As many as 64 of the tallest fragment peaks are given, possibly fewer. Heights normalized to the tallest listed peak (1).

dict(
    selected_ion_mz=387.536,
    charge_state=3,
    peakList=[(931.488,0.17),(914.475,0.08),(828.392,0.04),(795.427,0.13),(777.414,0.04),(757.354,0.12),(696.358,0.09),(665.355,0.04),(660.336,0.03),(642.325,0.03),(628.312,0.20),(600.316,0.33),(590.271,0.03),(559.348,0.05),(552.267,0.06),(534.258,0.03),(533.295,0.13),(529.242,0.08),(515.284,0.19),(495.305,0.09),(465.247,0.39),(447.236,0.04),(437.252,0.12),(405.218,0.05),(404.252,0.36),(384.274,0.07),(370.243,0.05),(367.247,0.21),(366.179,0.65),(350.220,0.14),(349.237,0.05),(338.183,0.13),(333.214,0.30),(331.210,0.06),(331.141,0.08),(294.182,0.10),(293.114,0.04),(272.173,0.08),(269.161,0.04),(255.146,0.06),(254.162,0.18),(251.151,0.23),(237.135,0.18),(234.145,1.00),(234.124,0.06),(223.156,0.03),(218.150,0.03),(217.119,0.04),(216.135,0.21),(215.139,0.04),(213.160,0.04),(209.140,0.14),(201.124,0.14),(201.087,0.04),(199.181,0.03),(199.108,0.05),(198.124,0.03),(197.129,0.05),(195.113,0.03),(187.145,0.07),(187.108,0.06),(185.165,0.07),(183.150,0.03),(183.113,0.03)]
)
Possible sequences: {"N(deam)IHVYEAVSK": "98%"}
PTMs: deamidation on N1
Molecular formula: C52H81N13O17
Calculated mass: 1159.5873 Da
Share of listed intensity explained: 72%
Bonds covered: 6 of 9
Protein match: Acetyl-CoA carboxylase (ACC1, Q00955)
Species: Saccharomyces cerevisiae
Order taken from the database: N1-H3, S9-K10
Explained peaks:
- y2, 234.15
- b3, 366.18
- b4, 465.25
- y4, 404.25
- a5, 600.32
- y3, 333.21
- int. IH, 251.15
- y2-H2O, 216.14
- b5, 628.31
- y5-H2O, 515.28
- int. HV, 237.14
- a2, 201.12
- int. IHV, 350.22
- int. HV-CO, 209.14
- a3, 338.18
- y5, 533.30
- y7, 795.43
- a4, 437.25
- b6, 757.35
- y6, 696.36
- int. HVYE, 529.24
- y8-H2O, 914.48
- int. VS, 187.11
- int. EA, 201.09
- b7, 828.39
- y2-NH3, 217.12
- y7-H2O, 777.41
- int. YE, 293.11
- b4-H2O, 447.24
- int. IH-CO, 223.16

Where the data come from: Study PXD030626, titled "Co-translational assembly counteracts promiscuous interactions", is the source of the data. Derived from Saccharomyces cerevisiae. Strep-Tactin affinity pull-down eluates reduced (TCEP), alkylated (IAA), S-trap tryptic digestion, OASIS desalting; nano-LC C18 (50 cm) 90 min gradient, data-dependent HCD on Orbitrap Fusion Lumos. Experimental condition: material: affinity pull-down eluate. The digesting enzyme was trypsin. The instrument in this experiment was Orbitrap Fusion Lumos. Fragments with a clear isotope pattern were recalculated as singly charged ions.